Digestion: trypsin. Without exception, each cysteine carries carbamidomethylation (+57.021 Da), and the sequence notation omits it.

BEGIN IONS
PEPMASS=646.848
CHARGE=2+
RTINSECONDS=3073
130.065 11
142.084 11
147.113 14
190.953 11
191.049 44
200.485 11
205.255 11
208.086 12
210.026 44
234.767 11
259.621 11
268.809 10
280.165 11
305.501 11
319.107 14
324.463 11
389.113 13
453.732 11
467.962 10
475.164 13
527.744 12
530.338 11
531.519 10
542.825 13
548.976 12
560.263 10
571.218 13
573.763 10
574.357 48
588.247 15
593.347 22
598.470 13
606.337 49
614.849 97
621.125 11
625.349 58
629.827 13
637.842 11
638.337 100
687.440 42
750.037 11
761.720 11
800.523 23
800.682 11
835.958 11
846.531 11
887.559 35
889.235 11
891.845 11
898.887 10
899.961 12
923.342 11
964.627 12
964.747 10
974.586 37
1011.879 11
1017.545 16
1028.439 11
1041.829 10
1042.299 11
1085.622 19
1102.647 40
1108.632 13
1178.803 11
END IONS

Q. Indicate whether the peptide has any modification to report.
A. Yes, report carbamylation on the N-terminus and oxidation on M1.

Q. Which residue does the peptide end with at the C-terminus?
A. Lysine, K.

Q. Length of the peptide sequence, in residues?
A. It contains 11 residues.

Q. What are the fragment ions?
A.
- 147.113: y(1)+
- 574.357: y(5)+
- 687.440: y(6)+
- 800.523: y(7)+
- 887.559: y(8)+
- 974.586: y(9)+
- 1102.647: y(10)+
- 191.049: b(1)+
- 319.107: b(2)+
- 1017.545: b(9)+
- 1085.622: y(10)-NH3+
- 542.825: y(10)-H2O++
- 389.113: b(3)-NH3+
- 475.164: b(4)-H2O+
- 588.247: b(5)-H2O+
- 614.849: precursor-CH4SO++
- 637.842: precursor-H2O++
- 638.337: precursor-NH3++

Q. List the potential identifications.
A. [Carbamyl]-M[Oxidation]QSSLIGKIEK (high, 90%)

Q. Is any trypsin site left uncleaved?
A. 1; cleavage was missed after K8.

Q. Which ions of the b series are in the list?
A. b1, b2 and b9.

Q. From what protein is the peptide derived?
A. SWIM-type domain-containing protein (cbdbA20, A0A916KL74), residues 1 to 11.